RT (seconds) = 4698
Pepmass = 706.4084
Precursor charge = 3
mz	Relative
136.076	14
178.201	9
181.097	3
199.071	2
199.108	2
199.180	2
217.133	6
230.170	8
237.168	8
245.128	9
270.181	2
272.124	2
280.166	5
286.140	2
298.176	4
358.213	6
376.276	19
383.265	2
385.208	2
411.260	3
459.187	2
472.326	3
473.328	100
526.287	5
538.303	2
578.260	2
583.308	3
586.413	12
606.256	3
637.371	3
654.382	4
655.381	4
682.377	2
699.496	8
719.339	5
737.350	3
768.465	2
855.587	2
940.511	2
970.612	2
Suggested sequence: ESYPFLPTVIDGVLLPK(+229.16), 90%
Modified residues: a TMT 6/10/11-plex tag on K17 | Elemental formula: C99[13C]4H162N19[15N]O27 | Calculated monoisotopic mass: 2116.2023 Da | Source protein: Liver carboxylesterase 1 (Ces1, Q8VCC2) | Taxon: Mus musculus | Measured neutral mass: 2116.203 Da
Marked peaks: 136.076 = immonium Y | 181.097 = PT-H2O internal | 199.071 = b2-H2O | 199.108 = PT internal | 217.133 = PF-CO internal | 230.170 = whole tag | 237.168 = y2 2+ | 245.128 = PF internal | 270.181 = GVL internal | 272.124 = DGV internal | 280.166 = PTV-H2O internal | 286.140 = IDG internal | 298.176 = PTV internal | 358.213 = PFL internal | 376.276 = y1 | 383.265 = GVLL internal | 385.208 = VIDG internal | 411.260 = LPTV internal | 459.187 = b4-H2O | 473.328 = y2 | 526.287 = PTVID internal | 583.308 = PTVIDG internal | 586.413 = y3 | 606.256 = b5-H2O | 655.381 = PFLPTV internal | 699.496 = y4 | 719.339 = b6-H2O | 737.350 = b6 | 855.587 = y6 | 970.612 = y7

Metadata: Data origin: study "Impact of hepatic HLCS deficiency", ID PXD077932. The specimen is from Mus musculus. Experimental condition: run type: fraction series; material: liver; genotype: Hlcs floxed; time: 24 h fasted; tmt mix: eGFP-injected control and iCre-injected Hlcs liver knockout; fraction: 8. Digest: trypsin. These are HCD spectra acquired on Orbitrap Fusion Lumos.